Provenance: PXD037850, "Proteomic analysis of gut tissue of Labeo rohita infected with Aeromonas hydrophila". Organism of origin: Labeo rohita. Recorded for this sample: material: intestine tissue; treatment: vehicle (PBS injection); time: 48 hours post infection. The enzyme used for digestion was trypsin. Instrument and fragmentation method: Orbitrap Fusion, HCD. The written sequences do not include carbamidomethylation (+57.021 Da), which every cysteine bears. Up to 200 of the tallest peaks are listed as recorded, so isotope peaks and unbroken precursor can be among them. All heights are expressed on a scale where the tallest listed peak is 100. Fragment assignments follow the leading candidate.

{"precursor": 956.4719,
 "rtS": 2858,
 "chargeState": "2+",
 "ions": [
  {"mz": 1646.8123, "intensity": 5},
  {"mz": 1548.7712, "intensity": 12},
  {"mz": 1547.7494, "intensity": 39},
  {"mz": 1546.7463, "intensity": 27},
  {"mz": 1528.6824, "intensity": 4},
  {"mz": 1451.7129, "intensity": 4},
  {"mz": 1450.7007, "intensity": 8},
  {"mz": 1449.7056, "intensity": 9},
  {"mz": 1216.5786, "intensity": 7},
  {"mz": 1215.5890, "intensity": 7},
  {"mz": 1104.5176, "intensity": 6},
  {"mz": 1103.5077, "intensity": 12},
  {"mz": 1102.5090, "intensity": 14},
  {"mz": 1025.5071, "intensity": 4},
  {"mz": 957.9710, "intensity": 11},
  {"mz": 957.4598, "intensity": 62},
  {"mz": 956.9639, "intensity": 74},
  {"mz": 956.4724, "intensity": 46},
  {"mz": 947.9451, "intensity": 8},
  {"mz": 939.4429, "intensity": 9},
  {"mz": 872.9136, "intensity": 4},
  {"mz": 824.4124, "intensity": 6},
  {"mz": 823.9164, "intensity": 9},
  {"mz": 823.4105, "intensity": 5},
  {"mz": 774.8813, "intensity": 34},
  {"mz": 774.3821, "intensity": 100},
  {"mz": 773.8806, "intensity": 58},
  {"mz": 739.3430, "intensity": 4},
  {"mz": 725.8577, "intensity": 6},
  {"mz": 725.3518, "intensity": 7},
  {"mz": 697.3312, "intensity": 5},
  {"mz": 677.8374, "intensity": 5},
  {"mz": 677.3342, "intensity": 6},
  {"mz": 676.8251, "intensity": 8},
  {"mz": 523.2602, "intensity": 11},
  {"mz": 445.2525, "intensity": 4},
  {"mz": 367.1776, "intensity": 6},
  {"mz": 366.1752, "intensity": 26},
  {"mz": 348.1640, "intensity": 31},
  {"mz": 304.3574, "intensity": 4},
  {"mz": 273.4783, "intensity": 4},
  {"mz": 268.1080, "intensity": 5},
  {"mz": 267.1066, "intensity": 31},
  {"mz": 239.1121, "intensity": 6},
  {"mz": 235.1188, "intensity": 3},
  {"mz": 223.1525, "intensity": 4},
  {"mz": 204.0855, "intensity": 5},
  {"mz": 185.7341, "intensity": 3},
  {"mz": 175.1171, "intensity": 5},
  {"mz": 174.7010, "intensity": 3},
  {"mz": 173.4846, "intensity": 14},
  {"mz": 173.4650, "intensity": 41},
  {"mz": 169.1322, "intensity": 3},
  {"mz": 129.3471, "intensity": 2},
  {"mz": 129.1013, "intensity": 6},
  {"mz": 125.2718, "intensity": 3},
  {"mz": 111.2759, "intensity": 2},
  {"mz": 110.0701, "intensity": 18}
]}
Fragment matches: 175.1171: y(1) +R, 523.2602: y(4) +NAY, 939.4429: y(8), 1102.5090: y(9) +Y, 1215.5890: y(10) +I, 676.8251: y(11) 2+ +H, 1449.7056: y(12) +P, 725.3518: y(12) 2+, 1546.7463: y(13) +P, 773.8806: y(13) 2+, 823.4105: y(14) 2+ +V, 267.1066: b(2) +HE, 366.1752: b(3) +V, 697.3312: b(6) +PPH, 348.1640: b(3)-H2O, 239.1121: a(2), 947.9451: precursor-NH3 2+, 235.1188: int(PH), 445.2525: int(PPHI), 110.0701: H immonium, 268.1080: b(2) isotope, 367.1776: b(3) isotope, 725.8577: y(12) 2+ isotope, 774.3821: y(13) 2+ isotope, 774.8813: y(13) 2+ 2nd isotope, 823.9164: y(14) 2+ isotope, 824.4124: y(14) 2+ 2nd isotope, 1103.5077: y(9) isotope, 1104.5176: y(9) 2nd isotope, 1450.7007: y(12) isotope, 1451.7129: y(12) 2nd isotope, 1547.7494: y(13) isotope
Call: HEVPPHIYSITDNAYR
Posterior probability: 0.99
Modifications: none
Chemical formula: C86H126N24O26
Mass error: +0.9 ppm
Matched intensity: 61%
Bond coverage: 9 of 15
Protein: Myosin-11-like isoform X1 (ROHU_015601, A0A498NNZ3)
Precursor neutral mass: 1910.929 Da